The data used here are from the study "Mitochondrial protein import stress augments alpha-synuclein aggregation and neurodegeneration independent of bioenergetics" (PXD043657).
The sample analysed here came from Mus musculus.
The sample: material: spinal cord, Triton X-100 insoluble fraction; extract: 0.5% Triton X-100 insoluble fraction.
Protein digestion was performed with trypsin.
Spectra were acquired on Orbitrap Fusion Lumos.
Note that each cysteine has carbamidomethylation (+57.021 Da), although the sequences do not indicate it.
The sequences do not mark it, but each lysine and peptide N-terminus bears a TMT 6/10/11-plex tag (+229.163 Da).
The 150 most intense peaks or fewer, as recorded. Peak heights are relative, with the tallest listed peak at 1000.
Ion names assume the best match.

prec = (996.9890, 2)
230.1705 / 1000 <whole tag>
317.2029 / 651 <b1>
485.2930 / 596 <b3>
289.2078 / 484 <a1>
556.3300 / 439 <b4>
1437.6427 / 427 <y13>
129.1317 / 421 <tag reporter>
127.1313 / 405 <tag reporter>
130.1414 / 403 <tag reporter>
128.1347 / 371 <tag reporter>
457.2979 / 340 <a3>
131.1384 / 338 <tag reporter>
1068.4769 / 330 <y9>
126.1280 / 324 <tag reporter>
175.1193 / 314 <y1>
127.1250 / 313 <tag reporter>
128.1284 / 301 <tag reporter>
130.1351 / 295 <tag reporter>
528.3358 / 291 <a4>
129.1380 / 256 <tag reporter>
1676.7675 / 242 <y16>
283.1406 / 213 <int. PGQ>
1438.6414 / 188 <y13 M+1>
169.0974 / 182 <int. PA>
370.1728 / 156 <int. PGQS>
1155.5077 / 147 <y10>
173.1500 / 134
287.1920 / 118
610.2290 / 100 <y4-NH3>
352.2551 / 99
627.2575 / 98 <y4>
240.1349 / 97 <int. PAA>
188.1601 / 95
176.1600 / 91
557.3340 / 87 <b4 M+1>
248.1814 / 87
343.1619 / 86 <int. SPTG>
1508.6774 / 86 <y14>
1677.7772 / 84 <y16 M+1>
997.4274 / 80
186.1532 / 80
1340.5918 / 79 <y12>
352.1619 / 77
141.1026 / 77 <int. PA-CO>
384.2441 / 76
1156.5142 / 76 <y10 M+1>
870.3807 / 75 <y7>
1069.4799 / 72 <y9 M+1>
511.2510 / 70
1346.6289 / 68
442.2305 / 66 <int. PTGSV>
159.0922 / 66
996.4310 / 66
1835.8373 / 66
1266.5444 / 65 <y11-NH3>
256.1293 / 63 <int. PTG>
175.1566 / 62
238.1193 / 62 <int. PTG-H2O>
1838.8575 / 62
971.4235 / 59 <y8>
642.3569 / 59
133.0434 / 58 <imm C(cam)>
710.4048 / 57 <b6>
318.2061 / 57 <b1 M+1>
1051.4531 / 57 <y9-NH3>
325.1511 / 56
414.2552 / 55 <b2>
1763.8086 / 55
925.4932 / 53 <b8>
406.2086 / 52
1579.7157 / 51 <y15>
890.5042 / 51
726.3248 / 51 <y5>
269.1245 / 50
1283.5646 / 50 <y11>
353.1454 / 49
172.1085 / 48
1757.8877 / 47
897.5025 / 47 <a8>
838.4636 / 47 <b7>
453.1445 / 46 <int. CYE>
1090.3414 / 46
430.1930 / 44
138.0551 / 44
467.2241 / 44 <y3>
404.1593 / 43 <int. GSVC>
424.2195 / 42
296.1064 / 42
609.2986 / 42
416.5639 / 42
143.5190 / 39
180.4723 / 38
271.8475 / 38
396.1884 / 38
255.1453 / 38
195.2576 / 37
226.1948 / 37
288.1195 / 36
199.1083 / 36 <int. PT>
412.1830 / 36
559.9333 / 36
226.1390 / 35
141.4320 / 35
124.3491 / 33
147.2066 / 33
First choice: SPAAPGQSPTGSVCYER (very strong, 99%)
Chemical formula: C81[13C]4H134N23[15N]O29S
Matched intensity: 81%
Bond coverage: 14 of 16
Protein match: Cold shock domain-containing protein E1 (Csde1, Q91W50)
Position in protein: 116-132
Taxon: Mus musculus
Precursor neutral mass: 1991.963 Da